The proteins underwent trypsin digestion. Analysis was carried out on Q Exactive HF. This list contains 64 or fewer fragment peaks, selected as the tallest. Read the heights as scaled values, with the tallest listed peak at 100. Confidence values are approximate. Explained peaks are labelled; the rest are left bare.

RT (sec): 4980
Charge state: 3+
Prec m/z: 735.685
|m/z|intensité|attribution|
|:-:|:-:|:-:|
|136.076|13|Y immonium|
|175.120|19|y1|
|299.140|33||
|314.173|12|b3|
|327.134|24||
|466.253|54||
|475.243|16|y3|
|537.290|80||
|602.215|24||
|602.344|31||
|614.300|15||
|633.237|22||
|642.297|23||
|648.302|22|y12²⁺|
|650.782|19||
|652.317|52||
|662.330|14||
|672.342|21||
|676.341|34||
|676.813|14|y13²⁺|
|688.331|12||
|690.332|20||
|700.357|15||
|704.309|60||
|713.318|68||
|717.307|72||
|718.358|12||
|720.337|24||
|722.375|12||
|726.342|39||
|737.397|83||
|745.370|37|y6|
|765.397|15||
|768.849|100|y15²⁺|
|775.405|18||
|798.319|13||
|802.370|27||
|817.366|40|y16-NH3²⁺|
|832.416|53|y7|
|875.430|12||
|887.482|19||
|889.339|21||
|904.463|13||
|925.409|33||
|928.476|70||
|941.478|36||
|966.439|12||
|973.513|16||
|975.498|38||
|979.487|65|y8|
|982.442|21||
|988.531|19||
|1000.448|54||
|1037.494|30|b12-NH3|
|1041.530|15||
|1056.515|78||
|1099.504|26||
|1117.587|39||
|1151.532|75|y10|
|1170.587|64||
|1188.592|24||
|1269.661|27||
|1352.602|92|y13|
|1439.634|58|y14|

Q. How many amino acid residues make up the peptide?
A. Number of residues: 22.

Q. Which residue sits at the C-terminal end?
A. That is arginine (R).

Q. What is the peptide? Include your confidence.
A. EALALGNPSGGSGDFSGNVHYR
Match probability: 99%